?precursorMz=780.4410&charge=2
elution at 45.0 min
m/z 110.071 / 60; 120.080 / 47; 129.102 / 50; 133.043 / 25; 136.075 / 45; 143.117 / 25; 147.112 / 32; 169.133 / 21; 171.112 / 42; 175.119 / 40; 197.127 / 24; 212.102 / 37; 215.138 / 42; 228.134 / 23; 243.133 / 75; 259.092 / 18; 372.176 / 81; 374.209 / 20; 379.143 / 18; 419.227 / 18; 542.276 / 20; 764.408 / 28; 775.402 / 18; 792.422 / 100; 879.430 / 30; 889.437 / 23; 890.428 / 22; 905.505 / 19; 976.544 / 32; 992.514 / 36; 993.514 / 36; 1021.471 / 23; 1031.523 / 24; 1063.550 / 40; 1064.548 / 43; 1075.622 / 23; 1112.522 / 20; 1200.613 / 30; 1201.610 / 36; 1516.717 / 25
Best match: IEEIVAIPYLANSK
ID confidence: 99%
Close rivals: none
Modified residues: none; Theoretical neutral mass: 1558.8607 Da; Error: +4.3 ppm; Explained intensity: 41%; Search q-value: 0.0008; Residues the ladder does not order: I1-E2, P8-L10, A11-S13
Marked peaks:
m/z 110.071 / 60 = ?; 120.080 / 47 = ?; 129.102 / 50 = y1-H2O; 133.043 / 25 = ?; 136.075 / 45 = immonium Y; 143.117 / 25 = ?; 147.112 / 32 = y1; 169.133 / 21 = ?; 171.112 / 42 = ?; 175.119 / 40 = ?; 197.127 / 24 = ?; 212.102 / 37 = ?; 215.138 / 42 = a2; 228.134 / 23 = ?; 243.133 / 75 = b2; 259.092 / 18 = ?; 372.176 / 81 = b3; 374.209 / 20 = int(IPY); 379.143 / 18 = ?; 419.227 / 18 = y4; 542.276 / 20 = ?; 764.408 / 28 = ?; 775.402 / 18 = y7-NH3; 792.422 / 100 = y7; 879.430 / 30 = ?; 889.437 / 23 = ?; 890.428 / 22 = ?; 905.505 / 19 = y8; 976.544 / 32 = y9; 992.514 / 36 = ?; 993.514 / 36 = ?; 1021.471 / 23 = ?; 1031.523 / 24 = ?; 1063.550 / 40 = ?; 1064.548 / 43 = ?; 1075.622 / 23 = y10; 1112.522 / 20 = ?; 1200.613 / 30 = ?; 1201.610 / 36 = ?; 1516.717 / 25 = ?
Likely co-fragmented peptide: IGGTC[Carbamidomethyl]AFIDAEHALDVQYAQR (3+), giving b2 171.112, y1 175.119, b3 228.134, y6 764.408, y7 879.430, y8 992.514, y9 1063.550, y10 1200.613

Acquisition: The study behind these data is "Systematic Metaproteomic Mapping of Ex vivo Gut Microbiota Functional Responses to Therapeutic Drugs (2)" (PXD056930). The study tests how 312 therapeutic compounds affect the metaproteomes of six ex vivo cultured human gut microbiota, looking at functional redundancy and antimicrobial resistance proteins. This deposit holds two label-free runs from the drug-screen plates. Experimental condition: organism: human gut metagenome; material: feces (ex vivo cultured gut microbiota). Digestion protease: trypsin. The instrument in this experiment was Orbitrap Exploris 480; ions were fragmented by HCD.